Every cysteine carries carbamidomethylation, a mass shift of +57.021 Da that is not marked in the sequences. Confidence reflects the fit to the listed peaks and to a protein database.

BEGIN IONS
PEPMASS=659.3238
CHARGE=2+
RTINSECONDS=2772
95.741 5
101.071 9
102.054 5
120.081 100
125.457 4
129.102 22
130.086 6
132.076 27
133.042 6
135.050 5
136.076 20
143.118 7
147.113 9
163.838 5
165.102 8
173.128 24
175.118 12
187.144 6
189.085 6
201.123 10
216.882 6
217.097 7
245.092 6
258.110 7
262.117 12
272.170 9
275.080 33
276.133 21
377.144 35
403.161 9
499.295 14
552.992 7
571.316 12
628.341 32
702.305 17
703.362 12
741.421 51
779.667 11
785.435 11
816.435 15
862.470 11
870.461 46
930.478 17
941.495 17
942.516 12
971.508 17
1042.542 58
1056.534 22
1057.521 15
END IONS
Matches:
1) FNDAEIEINPR, 0.99
Formula: C57H88N16O20; Calculated monoisotopic mass: 1316.6361 Da; Mass error: -2.3 ppm; Bond coverage: 8 of 10
Ion assignments: F immonium (120.08), y6 (741.42), y7 (870.46), b3 (377.14), y5 (628.34), y9 (1056.53), y8 (941.50), y4 (499.30), b2 (262.12), y1 (175.12), y2 (272.17), b2-17 (245.09), E immonium (102.05)

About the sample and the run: Sample from Paramecium tetraurelia. The study asks how the Paramecium PiggyMac (Pgm) domesticated transposase and its PgmL partners are targeted during programmed DNA elimination. Proximity labelling proteomes of Pgm and PgmL4a revealed condensin I subunits, and immunoprecipitations of a developmental condensin tested its physical links to the cleavage machinery. The proteins were cleaved with trypsin. The instrument used was timsTOF Pro 2.